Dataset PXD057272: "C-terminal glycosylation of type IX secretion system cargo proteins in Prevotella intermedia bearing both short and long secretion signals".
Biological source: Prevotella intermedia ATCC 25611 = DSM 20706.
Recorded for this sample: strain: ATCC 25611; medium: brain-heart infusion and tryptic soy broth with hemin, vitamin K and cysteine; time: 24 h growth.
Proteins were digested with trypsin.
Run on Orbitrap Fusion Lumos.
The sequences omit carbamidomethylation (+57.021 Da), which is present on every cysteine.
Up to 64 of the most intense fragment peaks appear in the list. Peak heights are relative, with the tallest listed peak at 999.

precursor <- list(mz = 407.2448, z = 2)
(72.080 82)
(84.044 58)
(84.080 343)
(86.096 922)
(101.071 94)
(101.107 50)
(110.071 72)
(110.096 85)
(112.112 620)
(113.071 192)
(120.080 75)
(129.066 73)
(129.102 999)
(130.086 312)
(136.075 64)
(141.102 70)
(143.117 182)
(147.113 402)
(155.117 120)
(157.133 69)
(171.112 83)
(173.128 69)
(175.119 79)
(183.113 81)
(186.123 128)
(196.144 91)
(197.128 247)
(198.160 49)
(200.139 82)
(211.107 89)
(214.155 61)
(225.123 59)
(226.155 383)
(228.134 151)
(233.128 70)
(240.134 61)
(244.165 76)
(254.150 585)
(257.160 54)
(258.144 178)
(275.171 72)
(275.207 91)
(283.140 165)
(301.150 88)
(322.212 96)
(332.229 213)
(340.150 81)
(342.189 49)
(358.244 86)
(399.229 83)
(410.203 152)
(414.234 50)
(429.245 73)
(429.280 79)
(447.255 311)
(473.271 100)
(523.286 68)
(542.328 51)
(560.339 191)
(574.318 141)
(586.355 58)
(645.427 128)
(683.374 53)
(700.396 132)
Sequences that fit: no reliable match
Observed mass: 812.475 Da